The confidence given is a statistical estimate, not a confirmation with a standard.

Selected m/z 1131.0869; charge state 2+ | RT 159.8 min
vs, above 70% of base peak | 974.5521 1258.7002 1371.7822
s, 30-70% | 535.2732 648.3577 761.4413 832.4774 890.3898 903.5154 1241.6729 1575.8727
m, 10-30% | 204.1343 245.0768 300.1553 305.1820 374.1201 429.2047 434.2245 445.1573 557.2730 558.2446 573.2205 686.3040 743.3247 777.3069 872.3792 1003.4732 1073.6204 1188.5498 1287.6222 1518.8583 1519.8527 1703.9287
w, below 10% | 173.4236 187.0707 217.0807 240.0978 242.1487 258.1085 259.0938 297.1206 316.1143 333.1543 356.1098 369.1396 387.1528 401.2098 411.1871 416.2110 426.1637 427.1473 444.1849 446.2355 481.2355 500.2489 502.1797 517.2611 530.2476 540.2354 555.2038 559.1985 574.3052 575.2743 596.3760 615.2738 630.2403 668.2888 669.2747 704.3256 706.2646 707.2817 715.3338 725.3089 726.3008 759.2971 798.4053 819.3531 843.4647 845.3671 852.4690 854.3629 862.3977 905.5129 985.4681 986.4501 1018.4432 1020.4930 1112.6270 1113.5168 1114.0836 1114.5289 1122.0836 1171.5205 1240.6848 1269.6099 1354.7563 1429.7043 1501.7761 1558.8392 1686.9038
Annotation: 204.1343 is y2, 305.1820 is y3, 434.2245 is y4, 535.2732 is y5, 648.3577 is y6, 761.4413 is y7, 832.4774 is y8, 903.5154 is y9, 974.5521 is y10, 1073.6204 is y11, 1258.7002 is y13, 1371.7822 is y14, 1518.8583 is y15, 1575.8727 is y16, 1703.9287 is y17, 852.4690 is y17²⁺, 300.1553 is b3, 558.2446 is b5, 686.3040 is b6, 743.3247 is b7, 890.3898 is b8, 1003.4732 is b9, 1188.5498 is b11, 1287.6222 is b12, 1429.7043 is b14, 416.2110 is y4-H2O, 517.2611 is y5-H2O, 1112.6270 is y12-H2O, 1240.6848 is y13-H2O, 1241.6729 is y13-NH3, 1354.7563 is y14-NH3, 1558.8392 is y16-NH3, 1686.9038 is y17-NH3, 843.4647 is y17-H2O²⁺, 411.1871 is b4-H2O, 540.2354 is b5-H2O, 668.2888 is b6-H2O, 669.2747 is b6-NH3, 725.3089 is b7-H2O, 726.3008 is b7-NH3, 872.3792 is b8-H2O, 985.4681 is b9-H2O, 986.4501 is b9-NH3, 1113.5168 is b10-H2O, 1171.5205 is b11-NH3, 1269.6099 is b12-H2O, 530.2476 is a5, 862.3977 is a8, 1122.0836 is precursor-H2O²⁺, 187.0707 is internal AD, 217.0807 is internal DE-CO, 240.0978 is internal EQ-H2O, 242.1487 is internal LQ, 245.0768 is internal DE, 258.1085 is internal EQ, 259.0938 is internal EE, 316.1143 is internal ADE, 333.1543 is internal QGF, 356.1098 is internal DEE-H2O, 369.1396 is internal EEQ-H2O, 374.1201 is internal DEE, 387.1528 is internal EEQ, 445.1573 is internal ADEE, 502.1797 is internal DEEQ, 1519.8527 is y15 iso1
Top candidate: IADEEQGFLQGVAAALLTETGK (0.99)
Modified residues: none | Chemical formula: C99H161N25O35 | Theoretical neutral mass: 2260.1587 Da | Precursor mass error: +0.2 ppm | Matched intensity: 84% | From protein: Basic membrane protein (CLOSTASPAR_02179, C0CYV2) | Location: 163-184 | Taxon: [Clostridium] asparagiforme | Precursor neutral mass: 2260.159 Da

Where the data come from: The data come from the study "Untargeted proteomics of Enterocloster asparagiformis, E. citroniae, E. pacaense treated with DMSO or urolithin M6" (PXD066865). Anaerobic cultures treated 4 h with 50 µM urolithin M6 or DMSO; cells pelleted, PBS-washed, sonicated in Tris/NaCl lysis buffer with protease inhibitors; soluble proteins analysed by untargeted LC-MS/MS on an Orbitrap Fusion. The digesting enzyme was trypsin. The mass spectrometer was Orbitrap Fusion.